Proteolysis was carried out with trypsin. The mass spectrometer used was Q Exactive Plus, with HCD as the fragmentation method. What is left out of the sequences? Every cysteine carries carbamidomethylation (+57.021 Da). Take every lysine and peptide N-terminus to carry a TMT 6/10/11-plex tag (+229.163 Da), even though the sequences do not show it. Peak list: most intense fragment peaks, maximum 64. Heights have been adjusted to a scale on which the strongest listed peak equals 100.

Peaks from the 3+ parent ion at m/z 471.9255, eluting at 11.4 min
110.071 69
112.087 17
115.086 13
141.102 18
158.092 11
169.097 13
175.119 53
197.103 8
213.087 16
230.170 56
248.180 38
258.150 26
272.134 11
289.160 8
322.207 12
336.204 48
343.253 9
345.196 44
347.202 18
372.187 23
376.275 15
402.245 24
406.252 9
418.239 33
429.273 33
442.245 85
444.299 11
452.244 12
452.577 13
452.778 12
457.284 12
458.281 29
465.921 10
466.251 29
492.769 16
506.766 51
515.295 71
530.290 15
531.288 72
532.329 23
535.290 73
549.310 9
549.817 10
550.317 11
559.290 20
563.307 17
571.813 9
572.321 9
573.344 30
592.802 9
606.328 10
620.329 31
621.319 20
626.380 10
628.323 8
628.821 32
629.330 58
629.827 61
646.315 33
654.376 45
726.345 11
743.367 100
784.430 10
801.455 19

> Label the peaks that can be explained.
- 175.119: y1 +R
- 289.160: y2 +N
- 402.245: y3 +I
- 531.288: y4 +E
- 646.315: y5 +D
- 743.367: y6 +P
- 372.187: y6^2
- 535.290: y9^2 +LGR
- 345.196: b1 +D
- 458.281: b2 +L
- 336.204: b4^2 +GR
- 442.245: b6^2 +PD
- 506.766: b7^2 +E
- 563.307: b8^2 +I
- 620.329: b9^2 +N
- 158.092: y1-NH3
- 272.134: y2-NH3
- 726.345: y6-NH3
- 654.376: b4-NH3
- 465.921: parent-H2O^3
- 466.251: parent-NH3^3
- 213.087: internal-PD
- 112.087: immonium R-NH3
- 230.170: cleaved tag

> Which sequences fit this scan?
DLGRPDEINR
Confidence: very high, 99%
Lower-ranked matches: none

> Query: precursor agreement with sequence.
The calculated m/z equals 471.9264; accordingly, the error equals -2.0 ppm.

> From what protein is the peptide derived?
SAP domain-containing protein (CTHT_0034470, G0S6C9, Chaetomium thermophilum), residues 464 to 473.